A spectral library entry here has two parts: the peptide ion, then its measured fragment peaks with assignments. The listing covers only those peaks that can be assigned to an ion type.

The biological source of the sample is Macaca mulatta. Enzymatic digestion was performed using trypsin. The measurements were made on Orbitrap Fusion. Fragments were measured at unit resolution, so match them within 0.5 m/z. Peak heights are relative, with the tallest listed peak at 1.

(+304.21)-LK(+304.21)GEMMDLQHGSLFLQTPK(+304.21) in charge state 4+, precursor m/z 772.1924
-----
548.35 : 1.00 <y2>
733.21 : 0.86 <b14³⁺>
813.42 : 0.50 <b16³⁺>
649.42 : 0.25 <y3>
684.16 : 0.24 <y15³⁺ or b13³⁺>
549.30 : 0.23 <y2 isotope>
832.52 : 0.19 <b2-H2O>
890.56 : 0.11 <y5>
707.42 : 0.11 <b7²⁺ or y10-H2O²⁺>
759.44 : 0.10 <y4-H2O>
650.44 : 0.09 <y3 isotope>
646.34 : 0.08 <b12³⁺>
827.90 : 0.08 <b9²⁺ or y12-H2O²⁺>
451.32 : 0.07 <y1>
896.45 : 0.06 <b10²⁺>
1037.61 : 0.05 <y6>
1155.08 : 0.05 <b15²⁺>
777.44 : 0.04 <y4>
631.36 : 0.04 <y3-H2O>
1098.58 : 0.04 <b14²⁺>
891.48 : 0.04 <y5 isotope>
1038.64 : 0.04 <y6 isotope>
-----
Certainty: near certain

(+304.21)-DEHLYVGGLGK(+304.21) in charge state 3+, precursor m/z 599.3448
-----
508.37 : 1.00 <y2>
644.83 : 0.62 <b9²⁺>
735.43 : 0.62 <y5>
481.75 : 0.53 <b5²⁺>
588.29 : 0.51 <b8²⁺>
559.79 : 0.40 <b7²⁺>
531.78 : 0.33 <b6²⁺>
736.44 : 0.25 <y5 isotope>
678.43 : 0.24 <y4>
673.38 : 0.24 <b10²⁺>
451.33 : 0.24 <y1>
509.30 : 0.23 <y2 isotope>
834.51 : 0.20 <y6>
400.27 : 0.19 <b4²⁺>
621.44 : 0.15 <y3>
686.32 : 0.10 <b3>
679.44 : 0.09 <y4 isotope>
343.69 : 0.09 <b3²⁺>
835.53 : 0.09 <y6 isotope>
420.26 : 0.08 <b1>
688.84 : 0.07 <y10²⁺>
799.39 : 0.06 <b4>
622.46 : 0.05 <y3 isotope>
997.63 : 0.05 <y7>
452.31 : 0.05 <y1 isotope>
687.37 : 0.05 <b3 isotope>
499.30 : 0.04 <y7²⁺>
962.46 : 0.03 <b5>
-----
Certainty: near certain

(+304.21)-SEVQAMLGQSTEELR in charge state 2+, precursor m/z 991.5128
-----
919.42 : 1.00 <y8>
1063.54 : 0.76 <b7>
950.46 : 0.74 <b6>
1362.61 : 0.69 <y12>
819.42 : 0.66 <b5>
1234.52 : 0.66 <y11>
748.41 : 0.60 <b4>
1163.54 : 0.58 <y10>
1032.48 : 0.56 <y9>
521.30 : 0.46 <b2>
1461.69 : 0.44 <y13>
620.32 : 0.38 <b3>
1694.72 : 0.36 <b13>
734.33 : 0.31 <y6>
1248.62 : 0.30 <b9>
1590.76 : 0.28 <y14>
1807.86 : 0.26 <b14>
1235.55 : 0.23 <y11 isotope>
920.43 : 0.22 <y8 isotope>
1120.56 : 0.20 <b8>
1363.59 : 0.20 <y12 isotope>
1462.68 : 0.19 <y13 isotope>
982.46 : 0.19 <precursor-H2O²⁺>
1164.51 : 0.18 <y10 isotope>
1033.47 : 0.17 <y9 isotope>
1345.59 : 0.17 <y12-NH3>
1565.65 : 0.17 <b12>
1064.59 : 0.17 <b7 isotope>
1808.85 : 0.16 <b14 isotope>
951.44 : 0.15 <b6 isotope>
1677.81 : 0.14 <b13-NH3>
820.42 : 0.14 <b5 isotope>
1695.70 : 0.12 <b13 isotope>
592.35 : 0.12 <a3>
1335.64 : 0.11 <b10>
1591.73 : 0.11 <y14 isotope>
749.32 : 0.10 <b4 isotope>
862.39 : 0.10 <y7>
392.26 : 0.09 <b1>
647.25 : 0.09 <y5>
493.26 : 0.09 <a2>
417.18 : 0.08 <y3>
1249.62 : 0.08 <b9 isotope>
-----
Certainty: near certain

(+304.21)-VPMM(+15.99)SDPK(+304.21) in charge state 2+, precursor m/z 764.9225
-----
548.41 : 1.00 <y2>
981.49 : 0.63 <b6>
1125.57 : 0.58 <y7>
404.26 : 0.38 <b1>
733.42 : 0.28 <y4-NH3>
982.48 : 0.18 <b6 isotope>
549.27 : 0.15 <y2 isotope>
1126.54 : 0.15 <y7 isotope>
1061.54 : 0.14 <b7-NH3>
376.30 : 0.08 <a1>
732.43 : 0.07 <y4-H2O>
755.89 : 0.04 <precursor-H2O²⁺>
451.27 : 0.04 <y1>
750.33 : 0.03 <y4>
897.37 : 0.03 <y5>
632.35 : 0.03 <b3>
1062.59 : 0.02 <b7-NH3 isotope>
405.23 : 0.02 <b1 isotope>
-----
Certainty: near certain